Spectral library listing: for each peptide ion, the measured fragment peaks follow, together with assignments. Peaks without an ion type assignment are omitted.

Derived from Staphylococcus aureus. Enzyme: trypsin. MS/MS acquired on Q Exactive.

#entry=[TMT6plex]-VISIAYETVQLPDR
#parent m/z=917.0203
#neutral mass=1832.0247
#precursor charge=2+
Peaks
m/z=1504.802, relInt=70.56, id=y13
m/z=1391.717, relInt=65.23, id=y12
m/z=1333.758, relInt=13.28, id=b10
m/z=1304.684, relInt=20.43, id=y11
m/z=1191.601, relInt=48.54, id=y10
m/z=1187.689, relInt=9.76, id=b9-H2O
m/z=1120.564, relInt=23.95, id=y9
m/z=1106.630, relInt=17.22, id=b8
m/z=1088.620, relInt=10.90, id=b8-H2O
m/z=1005.585, relInt=22.50, id=b7
m/z=957.501, relInt=12.30, id=y8
m/z=876.540, relInt=19.43, id=b6
m/z=828.458, relInt=25.49, id=y7
m/z=713.476, relInt=44.73, id=b5
m/z=642.439, relInt=26.00, id=b4
m/z=628.342, relInt=6.60, id=y5
m/z=624.429, relInt=13.56, id=b4-H2O
m/z=614.444, relInt=10.02, id=a4
m/z=529.355, relInt=52.05, id=b3
m/z=511.345, relInt=10.31, id=b3-H2O
m/z=500.283, relInt=9.70, id=y4
m/z=442.323, relInt=47.41, id=b2
m/z=414.328, relInt=9.60, id=a2
m/z=387.199, relInt=21.39, id=y3
m/z=370.172, relInt=25.22, id=y3-NH3
m/z=329.239, relInt=100.00, id=b1
m/z=301.244, relInt=56.49, id=a1
m/z=230.170, relInt=98.73, id=whole tag
m/z=213.087, relInt=7.03, id=internal PD
m/z=175.119, relInt=71.78, id=y1
m/z=136.076, relInt=11.46, id=Y immonium
Confidence: confident, 99%

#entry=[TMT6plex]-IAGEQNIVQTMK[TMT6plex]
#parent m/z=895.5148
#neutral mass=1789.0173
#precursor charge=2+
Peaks
m/z=1447.777, relInt=8.35, id=y11
m/z=1376.740, relInt=5.41, id=y10
m/z=1283.716, relInt=3.37, id=b10
m/z=1190.676, relInt=5.31, id=y8
m/z=1182.666, relInt=9.08, id=b9
m/z=1062.618, relInt=6.92, id=y7
m/z=1054.608, relInt=15.62, id=b8
m/z=955.539, relInt=27.10, id=b7
m/z=948.574, relInt=7.51, id=y6
m/z=927.545, relInt=8.75, id=a7
m/z=842.456, relInt=39.16, id=b6
m/z=835.489, relInt=28.81, id=y5
m/z=814.462, relInt=5.07, id=a6
m/z=736.421, relInt=30.25, id=y4
m/z=728.413, relInt=15.31, id=b5
m/z=718.411, relInt=4.73, id=y4-H2O
m/z=700.418, relInt=5.04, id=a5
m/z=608.363, relInt=30.18, id=y3
m/z=600.355, relInt=24.74, id=b4
m/z=572.360, relInt=10.05, id=a4
m/z=507.316, relInt=21.03, id=y2
m/z=471.312, relInt=10.46, id=b3
m/z=414.291, relInt=26.49, id=b2
m/z=386.296, relInt=4.49, id=a2
m/z=376.275, relInt=38.06, id=y1
m/z=343.254, relInt=47.61, id=b1
m/z=315.259, relInt=32.81, id=a1
m/z=230.170, relInt=100.00, id=whole tag
Confidence: confident, 99%

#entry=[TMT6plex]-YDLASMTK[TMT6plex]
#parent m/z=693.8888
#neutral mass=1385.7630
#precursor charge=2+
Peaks
m/z=1011.500, relInt=3.51, id=b7
m/z=994.548, relInt=8.82, id=y7
m/z=910.454, relInt=5.89, id=b6
m/z=879.516, relInt=17.93, id=y6
m/z=779.413, relInt=14.00, id=b5
m/z=766.432, relInt=16.82, id=y5
m/z=761.402, relInt=4.75, id=b5-H2O
m/z=621.344, relInt=20.51, id=b3
m/z=608.364, relInt=10.84, id=y3
m/z=593.349, relInt=5.05, id=a3
m/z=508.260, relInt=69.53, id=b2
m/z=477.323, relInt=19.81, id=y2
m/z=393.233, relInt=14.82, id=b1
m/z=376.275, relInt=25.42, id=y1
m/z=365.238, relInt=11.63, id=a1
m/z=230.170, relInt=100.00, id=whole tag
Confidence: confident, 99%

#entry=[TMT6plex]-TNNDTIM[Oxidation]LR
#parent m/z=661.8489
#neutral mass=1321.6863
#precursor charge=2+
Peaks
m/z=1084.580, relInt=10.75, id=b8-CH4SO
m/z=971.497, relInt=36.07, id=b7-CH4SO
m/z=928.484, relInt=23.36, id=y8-CH4SO
m/z=888.461, relInt=48.19, id=b6
m/z=860.466, relInt=65.16, id=a6
m/z=775.377, relInt=67.01, id=b5
m/z=757.366, relInt=17.15, id=b5-H2O
m/z=674.330, relInt=100.00, id=b4
m/z=649.369, relInt=12.70, id=y5
m/z=585.371, relInt=76.50, id=y5-CH4SO
m/z=445.261, relInt=9.39, id=b2
m/z=331.217, relInt=16.45, id=b1
m/z=303.223, relInt=12.99, id=a1
m/z=288.203, relInt=17.48, id=y2
m/z=271.176, relInt=16.38, id=y2-NH3
m/z=230.170, relInt=66.36, id=whole tag
m/z=175.119, relInt=75.20, id=y1
m/z=158.092, relInt=18.95, id=y1-NH3
Confidence: confident, 99%